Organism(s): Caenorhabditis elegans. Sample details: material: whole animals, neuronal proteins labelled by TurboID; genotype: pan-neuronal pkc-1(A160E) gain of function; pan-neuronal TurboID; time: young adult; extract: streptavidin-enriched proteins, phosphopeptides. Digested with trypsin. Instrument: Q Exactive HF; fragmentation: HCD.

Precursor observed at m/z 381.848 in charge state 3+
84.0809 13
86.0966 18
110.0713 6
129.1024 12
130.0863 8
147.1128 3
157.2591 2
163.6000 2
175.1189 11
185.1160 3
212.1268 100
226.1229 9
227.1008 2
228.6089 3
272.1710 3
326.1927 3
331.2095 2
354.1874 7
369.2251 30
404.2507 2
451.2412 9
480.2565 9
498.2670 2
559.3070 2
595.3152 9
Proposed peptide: RGAS(ph)PPEPPR (99%)
Calculated monoisotopic mass: 1142.5234 Da
Matched intensity: 34%
Cleavages seen: 5 of 9
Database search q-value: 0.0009
Protein match: Pharyngeal muscle protein 2 (phm-2, O62203)
Stretches of unproven order: R1-P5
Explained peaks:
- y1, 175.1189
- y3²⁺, 185.1160
- b5-H3PO4²⁺, 226.1229
- y2, 272.1710
- b4-H3PO4, 354.1874
- y3, 369.2251
- b5-H3PO4, 451.2412
- y4-H2O, 480.2565
- y4, 498.2670
- y5, 595.3152